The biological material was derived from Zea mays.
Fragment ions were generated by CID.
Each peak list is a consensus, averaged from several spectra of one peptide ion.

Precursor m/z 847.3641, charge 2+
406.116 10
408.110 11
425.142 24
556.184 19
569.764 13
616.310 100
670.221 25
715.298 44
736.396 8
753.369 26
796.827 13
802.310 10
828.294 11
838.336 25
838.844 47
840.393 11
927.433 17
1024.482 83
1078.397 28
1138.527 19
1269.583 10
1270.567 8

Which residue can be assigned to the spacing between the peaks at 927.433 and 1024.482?
Spacing 97.049 -> proline (P), residue mass 97.053.

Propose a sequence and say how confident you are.
TYC(cam)MNPSSHPGWTR - near certain, 99%

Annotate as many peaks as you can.
y5 at 616.310 | y6 +H at 753.369 | y7 +S at 840.393 | y8 +S at 927.433 | y9 +P at 1024.482 | y10 +N at 1138.527 | y10^2 at 569.764 | y11 +M at 1269.583 | y12^2 +C(cam) at 715.298 | y13^2 +Y at 796.827 | b3 +TYC(cam) at 425.142 | b4 +M at 556.184 | b5 +N at 670.221 | b9 at 1078.397 | parent-H2O^2 at 838.336 | parent-NH3^2 at 838.844 | int. C(cam)MN at 406.116 | y11 isotope at 1270.567

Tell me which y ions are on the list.
y5, y6, y7, y8, y9, y10, y11, y12 and y13.